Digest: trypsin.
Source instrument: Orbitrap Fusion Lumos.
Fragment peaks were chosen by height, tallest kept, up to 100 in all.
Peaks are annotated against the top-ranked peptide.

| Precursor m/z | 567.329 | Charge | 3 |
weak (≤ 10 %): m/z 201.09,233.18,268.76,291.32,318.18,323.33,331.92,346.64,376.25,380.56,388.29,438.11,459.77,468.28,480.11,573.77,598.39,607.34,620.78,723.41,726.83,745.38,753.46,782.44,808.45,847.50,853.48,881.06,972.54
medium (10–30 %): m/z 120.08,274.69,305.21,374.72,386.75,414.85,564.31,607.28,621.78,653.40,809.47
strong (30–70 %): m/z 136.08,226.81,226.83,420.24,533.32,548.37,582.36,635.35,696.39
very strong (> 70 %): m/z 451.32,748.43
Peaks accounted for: 451.32 is y1 +K(tmtpro) | 582.36 is y2 +M | 653.40 is y3 +A | 782.44 is y4 +E | 853.48 is y5 +A | 533.32 is y7(2+) +LV | 376.25 is b1 +(tmtpro)-A | 564.31 is b3 +MG | 635.35 is b4 +A | 748.43 is b5 +L | 847.50 is b6 +V | 305.21 is whole tag
Peptide call: (tmtpro)-AMGALVAEAMK(tmtpro)
Match confidence: 99%
Alternatives: nothing close
Modified residues: a TMTpro tag on the N-terminus and a TMTpro tag on K11
Intensity explained: 40%
Bonds covered: 9 of 10
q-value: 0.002
Protein: Pyruvate dehydrogenase E1 component (ace, Q6MQR6)
Position in protein: 760-770
Protein's organism: Bdellovibrio bacteriovorus
Precursor neutral mass: 1698.965 Da